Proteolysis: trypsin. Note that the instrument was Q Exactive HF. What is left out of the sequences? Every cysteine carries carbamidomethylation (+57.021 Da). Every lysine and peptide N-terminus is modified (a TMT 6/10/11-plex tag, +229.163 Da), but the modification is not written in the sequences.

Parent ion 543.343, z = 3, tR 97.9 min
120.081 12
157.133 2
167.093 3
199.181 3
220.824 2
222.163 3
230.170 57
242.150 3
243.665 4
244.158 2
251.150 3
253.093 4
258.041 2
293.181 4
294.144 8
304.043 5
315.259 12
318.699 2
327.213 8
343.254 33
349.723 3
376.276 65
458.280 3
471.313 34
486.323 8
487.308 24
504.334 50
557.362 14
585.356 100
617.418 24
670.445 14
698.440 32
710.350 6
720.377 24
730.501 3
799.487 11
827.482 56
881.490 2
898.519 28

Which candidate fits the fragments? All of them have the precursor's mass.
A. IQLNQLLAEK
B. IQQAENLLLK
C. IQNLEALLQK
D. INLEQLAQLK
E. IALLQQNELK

C

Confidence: 99%
Assigned peaks: 376.276 = y1, 504.334 = y2, 617.418 = y3, 730.501 = y4, 343.254 = b1, 471.313 = b2, 585.356 = b3, 698.440 = b4, 827.482 = b5, 898.519 = b6, 486.323 = y2-H2O, 487.308 = y2-NH3, 244.158 = y2-NH3²⁺, 881.490 = b6-NH3, 315.259 = a1, 557.362 = a3, 670.445 = a4, 799.487 = a5, 242.150 = int LQ, 230.170 = tag ion